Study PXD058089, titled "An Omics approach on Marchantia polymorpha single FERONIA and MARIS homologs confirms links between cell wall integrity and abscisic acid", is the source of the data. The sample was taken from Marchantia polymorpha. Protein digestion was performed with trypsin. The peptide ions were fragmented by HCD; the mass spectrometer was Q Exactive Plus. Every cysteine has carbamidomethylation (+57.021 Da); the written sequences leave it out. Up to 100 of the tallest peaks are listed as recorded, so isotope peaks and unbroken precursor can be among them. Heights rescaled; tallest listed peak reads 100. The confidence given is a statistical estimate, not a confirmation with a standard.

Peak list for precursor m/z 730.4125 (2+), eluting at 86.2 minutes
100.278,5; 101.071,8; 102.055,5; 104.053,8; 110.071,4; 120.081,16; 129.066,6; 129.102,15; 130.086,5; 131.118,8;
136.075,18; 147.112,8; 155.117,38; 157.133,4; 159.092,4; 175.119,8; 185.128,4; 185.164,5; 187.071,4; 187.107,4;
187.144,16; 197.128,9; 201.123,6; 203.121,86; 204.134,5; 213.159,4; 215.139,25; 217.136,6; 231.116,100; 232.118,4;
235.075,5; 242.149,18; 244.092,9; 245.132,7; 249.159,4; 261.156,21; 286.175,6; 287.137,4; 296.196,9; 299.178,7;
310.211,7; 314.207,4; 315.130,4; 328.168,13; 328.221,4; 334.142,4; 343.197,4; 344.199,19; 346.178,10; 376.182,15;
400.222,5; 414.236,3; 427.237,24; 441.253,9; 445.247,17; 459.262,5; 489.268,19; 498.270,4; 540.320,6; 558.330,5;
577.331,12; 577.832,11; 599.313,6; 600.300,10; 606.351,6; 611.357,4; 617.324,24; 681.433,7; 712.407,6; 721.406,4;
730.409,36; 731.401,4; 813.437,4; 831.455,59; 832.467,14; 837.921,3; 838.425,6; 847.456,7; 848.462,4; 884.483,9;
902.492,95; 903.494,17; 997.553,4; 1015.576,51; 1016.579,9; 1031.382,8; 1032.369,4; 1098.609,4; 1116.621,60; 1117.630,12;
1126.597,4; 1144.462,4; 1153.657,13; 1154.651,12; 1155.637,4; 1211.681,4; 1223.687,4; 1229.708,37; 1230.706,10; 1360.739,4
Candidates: {"VMLTLATLQLDGGK": 0.99}
Modified residues: none
Chemical formula: C64H114N16O20S
Monoisotopic mass: 1458.8116 Da
Mass error: -0.8 ppm
Share of listed intensity explained: 75%
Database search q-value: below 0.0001
Neutral mass: 1458.810 Da
Order not fixed by the main ion series: T7-L8
Peak identities:
101.07 imm(Q)
104.05 imm(M)
129.10 y1-H2O
130.09 y1-NH3
147.11 y1
157.13 LA-CO internal
185.13 LA internal
187.11 y2-NH3
187.14 LT-CO internal
197.13 LT-H2O internal
203.12 a2
204.13 y2
215.14 LT internal
217.14 ML-CO internal
231.12 b2
232.12 b2 isotope
242.15 LQ internal
245.13 ML internal
261.16 y3
286.18 TLA internal
310.21 LTL-H2O internal
328.17 MLT-H2O internal
328.22 LTL internal
343.20 TLQ internal
344.20 b3
346.18 MLT internal
376.18 y4
414.24 ATLQ internal
427.24 b4-H2O
445.25 b4
459.26 MLTL internal
489.27 y5
540.32 b5-H2O
558.33 b5
599.31 y6-H2O
600.30 y6-NH3
606.35 y12-H2O++
611.36 b6-H2O
617.32 y6
712.41 b7-H2O
721.41 precursor-H2O++
730.41 precursor++
813.44 y8-H2O
831.46 y8
884.48 y9-H2O
902.49 y9
903.49 y9 isotope
1015.58 y10
1016.58 y10 isotope
1098.61 y11-H2O
1116.62 y11
1117.63 y11 isotope
1229.71 y12
1230.71 y12 isotope
1360.74 y13